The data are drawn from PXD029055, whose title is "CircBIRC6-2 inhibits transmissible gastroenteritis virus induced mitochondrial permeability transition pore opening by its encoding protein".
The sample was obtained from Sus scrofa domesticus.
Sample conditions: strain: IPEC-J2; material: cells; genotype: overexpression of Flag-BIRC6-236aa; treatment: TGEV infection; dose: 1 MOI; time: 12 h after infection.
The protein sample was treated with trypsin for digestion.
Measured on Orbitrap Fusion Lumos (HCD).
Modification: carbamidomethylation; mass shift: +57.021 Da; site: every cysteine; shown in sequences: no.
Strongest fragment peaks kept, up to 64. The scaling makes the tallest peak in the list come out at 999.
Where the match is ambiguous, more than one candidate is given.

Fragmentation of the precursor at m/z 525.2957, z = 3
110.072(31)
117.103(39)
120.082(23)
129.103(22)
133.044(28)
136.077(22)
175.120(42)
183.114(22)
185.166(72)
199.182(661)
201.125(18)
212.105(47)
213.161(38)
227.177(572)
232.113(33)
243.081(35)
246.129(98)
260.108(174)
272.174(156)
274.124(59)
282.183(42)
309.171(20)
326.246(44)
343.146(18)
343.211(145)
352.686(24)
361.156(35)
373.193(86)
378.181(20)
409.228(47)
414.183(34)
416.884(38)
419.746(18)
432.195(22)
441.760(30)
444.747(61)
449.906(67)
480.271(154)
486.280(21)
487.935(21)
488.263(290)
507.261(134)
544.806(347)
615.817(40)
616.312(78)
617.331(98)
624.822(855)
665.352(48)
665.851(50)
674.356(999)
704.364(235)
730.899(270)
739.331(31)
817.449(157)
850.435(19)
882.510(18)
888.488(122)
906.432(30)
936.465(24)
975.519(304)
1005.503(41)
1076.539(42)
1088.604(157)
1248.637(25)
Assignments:
mz,ion
674.356,y12(2+)
624.822,y11(2+)
199.182,a2
227.177,b2
544.806,y10(2+)
975.519,y9
488.263,y9(2+)
730.899,y13(2+)
704.364,y6
260.108,int VC
817.449,y7
1088.604,y10
272.174,y2
480.271,y4
343.211,y3
888.488,y8
617.331,y5
246.129,int CL-CO
373.193,int LVC
616.312,y11-NH3(2+)
185.166,int LV-CO
449.906,y12(3+)
444.747,y8(2+)
274.124,int CL
665.851,y12-H2O(2+) 13C
665.352,y12-H2O(2+)
409.228,y7(2+)
326.246,b3
175.120,y1
615.817,y11-H2O(2+)
213.161,int LV
416.884,y11(3+)
361.156,int CLS
232.113,int VC-CO
110.072,imm H
133.044,imm C(cam)
1248.637,y11
352.686,y6(2+)
183.114,int LS-H2O
432.195,int CLSA
486.280,b4
309.171,y5(2+)
201.125,int LS
343.146,int CLS-H2O
Candidate sequences:
- ILVCLSALSHHAPR	confident, 99%
Molecular formula: C69H116N22O18S; Calculated monoisotopic mass: 1572.8559 Da; Mass error: +6.0 ppm; Bonds covered: 13 of 13